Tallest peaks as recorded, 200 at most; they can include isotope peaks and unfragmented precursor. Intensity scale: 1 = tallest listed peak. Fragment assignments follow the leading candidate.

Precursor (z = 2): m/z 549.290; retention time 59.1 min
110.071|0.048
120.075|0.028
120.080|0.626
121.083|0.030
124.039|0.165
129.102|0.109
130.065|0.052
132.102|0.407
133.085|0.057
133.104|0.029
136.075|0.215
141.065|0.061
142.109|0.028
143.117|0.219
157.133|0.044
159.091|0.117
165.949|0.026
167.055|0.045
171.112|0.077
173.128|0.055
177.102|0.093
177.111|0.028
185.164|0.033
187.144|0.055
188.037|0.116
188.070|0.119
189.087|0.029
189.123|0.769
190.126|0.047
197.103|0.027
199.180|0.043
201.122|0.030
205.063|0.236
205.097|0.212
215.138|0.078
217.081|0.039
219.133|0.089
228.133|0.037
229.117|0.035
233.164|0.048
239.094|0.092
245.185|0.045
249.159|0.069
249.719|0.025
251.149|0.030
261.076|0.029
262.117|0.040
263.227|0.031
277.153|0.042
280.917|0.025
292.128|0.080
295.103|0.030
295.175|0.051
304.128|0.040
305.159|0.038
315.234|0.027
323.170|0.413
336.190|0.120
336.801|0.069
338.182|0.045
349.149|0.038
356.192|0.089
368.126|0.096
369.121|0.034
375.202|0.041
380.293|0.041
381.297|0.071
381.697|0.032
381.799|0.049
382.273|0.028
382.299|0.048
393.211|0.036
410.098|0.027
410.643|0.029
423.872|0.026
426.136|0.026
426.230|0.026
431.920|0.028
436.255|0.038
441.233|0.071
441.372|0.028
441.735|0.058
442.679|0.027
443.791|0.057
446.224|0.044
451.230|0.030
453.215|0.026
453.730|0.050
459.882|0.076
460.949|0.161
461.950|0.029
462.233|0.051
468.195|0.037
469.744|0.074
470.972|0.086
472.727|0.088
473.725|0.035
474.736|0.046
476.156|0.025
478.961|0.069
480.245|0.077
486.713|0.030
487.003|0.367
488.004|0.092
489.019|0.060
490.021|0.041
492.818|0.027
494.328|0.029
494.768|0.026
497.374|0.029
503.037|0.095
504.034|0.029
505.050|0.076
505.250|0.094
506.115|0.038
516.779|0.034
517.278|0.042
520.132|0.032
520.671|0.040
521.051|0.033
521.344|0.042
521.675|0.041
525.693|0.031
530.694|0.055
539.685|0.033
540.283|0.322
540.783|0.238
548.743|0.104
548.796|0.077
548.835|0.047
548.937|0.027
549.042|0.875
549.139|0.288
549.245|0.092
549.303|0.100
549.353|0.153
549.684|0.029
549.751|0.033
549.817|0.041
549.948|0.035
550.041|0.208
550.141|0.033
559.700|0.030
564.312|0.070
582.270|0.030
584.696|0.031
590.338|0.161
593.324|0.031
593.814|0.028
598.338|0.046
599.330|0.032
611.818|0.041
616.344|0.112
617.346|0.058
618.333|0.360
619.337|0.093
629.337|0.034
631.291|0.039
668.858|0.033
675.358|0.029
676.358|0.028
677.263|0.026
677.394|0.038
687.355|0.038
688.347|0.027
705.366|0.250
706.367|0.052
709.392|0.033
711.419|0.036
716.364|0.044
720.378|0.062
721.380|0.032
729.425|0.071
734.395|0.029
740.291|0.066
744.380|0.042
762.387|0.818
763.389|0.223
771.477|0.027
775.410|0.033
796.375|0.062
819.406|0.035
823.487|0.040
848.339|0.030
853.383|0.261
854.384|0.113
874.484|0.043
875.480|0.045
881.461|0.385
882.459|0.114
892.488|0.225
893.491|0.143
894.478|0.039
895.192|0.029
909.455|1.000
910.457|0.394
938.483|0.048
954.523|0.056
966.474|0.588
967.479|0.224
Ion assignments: 120.080 [Imm-F]; 121.083 [Imm-F M+1]; 132.102 [y1]; 133.104 [y1 M+1]; 136.075 [Imm-Y]; 171.112 [y2-H2O]; 173.128 [int. IS-CO]; 177.102 [int. GF-CO]; 189.123 [y2]; 190.126 [y2 M+1]; 197.103 [b2-NH3]; 201.122 [int. IS]; 205.097 [int. GF]; 262.117 [int. GFG]; 292.128 [int. YGA]; 336.190 [y3]; 349.149 [int. SGFG]; 375.202 [y4-H2O]; 381.697 [b8²⁺]; 393.211 [y4]; 446.224 [b9-H2O²⁺]; 462.233 [y5-H2O]; 474.736 [b10-H2O²⁺]; 480.245 [y5]; 505.250 [b5]; 540.283 [parent-H2O²⁺]; 540.783 [parent-H2O²⁺ M+1]; 590.338 [a6]; 593.324 [y6]; 618.333 [b6]; 619.337 [b6 M+1]; 687.355 [b7-H2O]; 705.366 [b7]; 706.367 [b7 M+1]; 734.395 [a8]; 744.380 [b8-H2O]; 762.387 [b8]; 763.389 [b8 M+1]; 881.461 [a9]; 882.459 [a9 M+1]; 909.455 [b9]; 910.457 [b9 M+1]; 938.483 [a10]; 966.474 [b10]; 967.479 [b10 M+1]
Assignment: GRYGAISGFGL
Certainty: 99%
Not ruled out: -
Chemical formula: C50H76N14O14; Calculated mass: 1096.5665 Da; Cleavages seen: 6 of 10; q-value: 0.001; From protein: NEDD4 family-interacting protein 1 (NDFIP1, Q9BT67); Organism: Homo sapiens; Observed mass: 1096.565 Da; Residues the ladder does not order: G1-A5
Probable co-eluting peptide: GM[Oxidation]YIFLHTV (2+, m/z 548.78): 205.063 [b2]; 219.133 [y2]; 356.192 [y3]; 368.126 [b3]; 616.344 [y5]; 729.425 [y6]; 892.488 [y7]

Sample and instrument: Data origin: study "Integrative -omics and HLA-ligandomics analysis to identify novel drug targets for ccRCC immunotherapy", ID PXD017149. This sample is of Homo sapiens origin. HLA ligandomics of clear cell renal cell carcinoma tumors, paired non-tumor kidney tissue and benign tissues was used to find tumor-exclusive HLA-presented peptides. These were intersected with ccRCC-enriched pathway genes from transcriptomics to propose immunotherapy targets. Recorded for this sample: material: tumor tissue; clinical group: clear cell renal cell carcinoma; extract: HLA class I peptides (W6/32 immunoprecipitation). The experiment did not involve protease digestion of the sample. Instrument and fragmentation method: LTQ Orbitrap, HCD.